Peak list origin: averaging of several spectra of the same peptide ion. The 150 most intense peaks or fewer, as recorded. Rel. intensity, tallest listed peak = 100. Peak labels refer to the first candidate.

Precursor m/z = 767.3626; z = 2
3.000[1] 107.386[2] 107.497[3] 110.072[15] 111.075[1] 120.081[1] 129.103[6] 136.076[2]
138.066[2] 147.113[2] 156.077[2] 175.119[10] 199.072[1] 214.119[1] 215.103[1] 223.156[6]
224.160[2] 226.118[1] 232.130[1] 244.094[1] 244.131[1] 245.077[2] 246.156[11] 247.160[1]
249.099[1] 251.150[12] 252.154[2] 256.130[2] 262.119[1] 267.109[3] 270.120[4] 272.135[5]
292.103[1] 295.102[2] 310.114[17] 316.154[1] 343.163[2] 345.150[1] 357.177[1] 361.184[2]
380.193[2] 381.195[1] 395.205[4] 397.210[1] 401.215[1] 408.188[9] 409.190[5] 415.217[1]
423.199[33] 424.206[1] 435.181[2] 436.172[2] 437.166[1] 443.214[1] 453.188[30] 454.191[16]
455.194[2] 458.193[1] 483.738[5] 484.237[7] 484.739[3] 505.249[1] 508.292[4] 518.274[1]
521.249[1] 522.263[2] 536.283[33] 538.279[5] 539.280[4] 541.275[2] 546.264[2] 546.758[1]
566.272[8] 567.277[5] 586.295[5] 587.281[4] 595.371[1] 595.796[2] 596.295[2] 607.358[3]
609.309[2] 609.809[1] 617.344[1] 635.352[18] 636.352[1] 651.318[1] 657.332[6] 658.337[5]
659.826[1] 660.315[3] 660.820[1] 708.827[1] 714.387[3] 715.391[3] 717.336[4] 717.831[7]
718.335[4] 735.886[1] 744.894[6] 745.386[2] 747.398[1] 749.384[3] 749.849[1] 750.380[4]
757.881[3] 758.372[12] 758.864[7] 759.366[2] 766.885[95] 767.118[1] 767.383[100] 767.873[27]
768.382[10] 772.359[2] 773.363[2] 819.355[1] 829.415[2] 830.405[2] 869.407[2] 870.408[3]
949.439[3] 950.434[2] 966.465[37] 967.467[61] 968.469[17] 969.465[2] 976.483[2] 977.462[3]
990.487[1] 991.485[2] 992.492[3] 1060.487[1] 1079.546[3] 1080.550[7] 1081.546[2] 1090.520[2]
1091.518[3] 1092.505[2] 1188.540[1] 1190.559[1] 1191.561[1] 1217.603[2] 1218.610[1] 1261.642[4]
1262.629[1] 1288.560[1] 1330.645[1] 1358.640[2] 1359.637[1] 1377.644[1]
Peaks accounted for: y1 (175.12) | y2 (246.16) | y5 (586.30) | y6 (714.39) | y7 (829.42) | y7++ (415.22) | y8 (976.48) | y9 (1091.52) | y9++ (546.26) | y10 (1190.56) | y10++ (595.80) | y11++ (660.32) | y12++ (717.83) | b2 (215.10) | b4 (443.21) | b11 (1288.56) | y10-NH3++ (587.28) | y11-H2O++ (651.32) | y12-H2O++ (708.83) | a3 (316.15) | p-H2O++ (758.37) | p-NH3++ (758.86) | Imm-F (120.08) | y2 13C (247.16) | y9++ 13C (546.76) | y10++ 13C (596.30) | y11++ 13C (660.82) | y6 13C (715.39) | y12++ 13C (718.34) | p-NH3++ 13C (759.37) | y7 13C (830.41) | y9 13C (1092.51) | y10 13C (1191.56)
Putative peptide: VN[Deamidated]EVN[Deamidated]FDKPENAR
Conf.: 85%
Runners-up: VN[Deamidated]EVNFDKPEN[Deamidated]AR 15%
The doubt is over which residue is modified.
Chemical formula: C65H100N18O25
Bond coverage: 10 of 12
From protein: Transcription termination factor Rho (rho, P0AG30)
Position in protein: 116-128
Protein's organism: Escherichia coli
Residues the ladder does not order: P9-N11

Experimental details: Sample organism: Escherichia coli. Fragmented by HCD.